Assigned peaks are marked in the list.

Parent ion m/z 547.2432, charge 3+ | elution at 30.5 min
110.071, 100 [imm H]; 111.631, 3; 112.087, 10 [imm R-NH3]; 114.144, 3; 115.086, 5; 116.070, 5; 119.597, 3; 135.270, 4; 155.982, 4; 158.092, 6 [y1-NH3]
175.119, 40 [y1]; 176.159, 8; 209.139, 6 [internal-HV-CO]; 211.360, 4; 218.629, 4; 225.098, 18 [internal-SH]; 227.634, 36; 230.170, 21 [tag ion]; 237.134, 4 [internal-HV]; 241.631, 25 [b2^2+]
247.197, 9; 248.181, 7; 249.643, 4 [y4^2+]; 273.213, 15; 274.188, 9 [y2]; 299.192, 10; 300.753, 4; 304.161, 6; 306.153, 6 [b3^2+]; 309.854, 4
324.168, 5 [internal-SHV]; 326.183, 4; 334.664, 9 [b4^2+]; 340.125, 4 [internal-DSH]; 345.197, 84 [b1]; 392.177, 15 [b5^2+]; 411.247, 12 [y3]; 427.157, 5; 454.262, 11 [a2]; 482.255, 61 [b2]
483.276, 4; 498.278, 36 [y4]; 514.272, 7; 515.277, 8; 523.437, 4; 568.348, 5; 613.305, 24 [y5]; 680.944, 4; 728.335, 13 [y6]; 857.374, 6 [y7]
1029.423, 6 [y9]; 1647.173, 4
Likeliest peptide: [TMT6plex]-N[Deamidated]HEGDEDDSHVR
ID confidence: 99%
Modified residues: a TMT 6/10/11-plex tag on the N-terminus and deamidation on N1; Molecular formula: C62[13C]4H99N20[15N]O28; Theoretical neutral mass: 1638.7073 Da; Error: +0.3 ppm; Matched intensity: 75%; Residues whose order the peaks leave open: none

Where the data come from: The sample analysed here came from Homo sapiens. Experimental condition: strain: KKU-213; material: biliary tract cancer cells; extract: whole proteome. Digestion: trypsin. Instrument | Q Exactive.